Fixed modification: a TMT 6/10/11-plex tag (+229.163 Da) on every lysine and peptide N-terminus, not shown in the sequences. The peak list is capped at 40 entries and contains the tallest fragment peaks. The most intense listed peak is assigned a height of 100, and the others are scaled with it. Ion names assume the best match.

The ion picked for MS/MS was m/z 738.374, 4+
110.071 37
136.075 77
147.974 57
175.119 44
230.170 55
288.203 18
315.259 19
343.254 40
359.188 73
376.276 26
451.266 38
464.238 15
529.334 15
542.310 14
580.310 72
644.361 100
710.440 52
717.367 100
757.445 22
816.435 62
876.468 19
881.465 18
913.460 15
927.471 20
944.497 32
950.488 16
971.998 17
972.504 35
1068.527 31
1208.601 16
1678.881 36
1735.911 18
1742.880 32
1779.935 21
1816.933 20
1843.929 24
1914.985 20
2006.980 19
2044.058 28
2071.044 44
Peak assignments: 175.119: y1; 288.203: y2; 451.266: y3; 580.310: y4; 717.367: y5; 359.188: y5(2+); 816.435: y6; 944.497: y7; 1208.601: y9; 343.254: b1; 529.334: b2; 644.361: b3; 757.445: b4; 1742.880: b12; 1843.929: b13; 2006.980: b14; 927.471: y7-NH3; 464.238: y7-NH3(2+); 1678.881: b12-CH4SO; 913.460: b13-H2O(2+); 2071.044: b15-CH4SO; 315.259: a1; 110.071: H immonium; 136.075: Y immonium; 230.170: cleaved tag
Best candidate: IWDLNM(ox)ENRPVETYQVHEYLR [99%]
Mods: oxidation on M6 | Chemical formula: C129[13C]4H201N34[15N]O39S | Calculated mass: 2949.4646 Da | Intensity explained: 72% | Backbone bonds with an ion: 13 of 20 | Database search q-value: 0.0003 | Protein: Serine/threonine-protein phosphatase 2A 55 kDa regulatory subunit B (PPP2R2A, A0A8I3RXQ1) | Position in protein: 376-396 | Order taken from the database: N5-E12

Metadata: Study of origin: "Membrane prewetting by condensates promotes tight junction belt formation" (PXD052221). Sample from Canis lupus familiaris. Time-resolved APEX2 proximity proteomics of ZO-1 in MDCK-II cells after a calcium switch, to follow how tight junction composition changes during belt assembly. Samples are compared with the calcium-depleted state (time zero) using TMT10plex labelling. Sample conditions: strain: MDCK-II. The digesting enzyme was trypsin. Spectrometer: Orbitrap Fusion Lumos.